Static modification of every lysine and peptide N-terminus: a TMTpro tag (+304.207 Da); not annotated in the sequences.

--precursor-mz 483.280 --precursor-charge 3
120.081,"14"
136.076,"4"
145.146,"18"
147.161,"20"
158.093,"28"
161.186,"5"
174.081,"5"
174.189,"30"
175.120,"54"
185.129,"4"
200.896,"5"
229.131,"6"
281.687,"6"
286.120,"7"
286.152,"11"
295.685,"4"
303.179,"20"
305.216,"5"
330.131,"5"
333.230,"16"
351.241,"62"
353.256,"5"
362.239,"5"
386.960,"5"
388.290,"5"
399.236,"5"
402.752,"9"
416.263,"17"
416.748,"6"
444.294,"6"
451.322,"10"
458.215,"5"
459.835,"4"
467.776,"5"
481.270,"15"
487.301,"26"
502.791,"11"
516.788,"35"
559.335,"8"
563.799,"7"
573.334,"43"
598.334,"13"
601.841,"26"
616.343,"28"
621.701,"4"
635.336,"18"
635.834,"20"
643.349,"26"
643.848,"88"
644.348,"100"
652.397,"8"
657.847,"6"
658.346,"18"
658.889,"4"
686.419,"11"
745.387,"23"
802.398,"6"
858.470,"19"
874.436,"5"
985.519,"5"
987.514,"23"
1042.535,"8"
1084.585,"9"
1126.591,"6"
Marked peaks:
ion	m/z
y_1-NH3	158.093
y_1	175.120
y_2-NH3	229.131
y_3-NH3	286.152
b_2++	295.685
y_3	303.179
cleaved tag	305.216
int. EEA	330.131
y_4-NH3	399.236
y_4	416.263
b_4++	416.748
b_5++	481.270
y_5	487.301
b_6++	516.788
b_7++	573.334
y_6-H2O	598.334
b_8++	601.841
y_6	616.343
b_3-NH3	686.419
y_7	745.387
y_8	858.470
y_9	987.514
Leading candidate: RELEEALGAR
Estimated probability: 99%
Elemental formula: C55[13C]7H107N17[15N]2O20
Monoisotopic mass: 1446.8115 Da
Bonds covered: 9 of 9
Source protein: Synemin (Synm, Q70IV5)
Location: 118-127
Observed mass: 1446.818 Da
Order not fixed by the main ion series: none

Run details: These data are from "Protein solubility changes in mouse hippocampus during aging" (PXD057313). Organism of origin: Mus musculus. Sample conditions: run type: fraction series; material: hippocampus; fraction: 40. The protein sample was treated with trypsin for digestion. Setup: Orbitrap Exploris 480, HCD.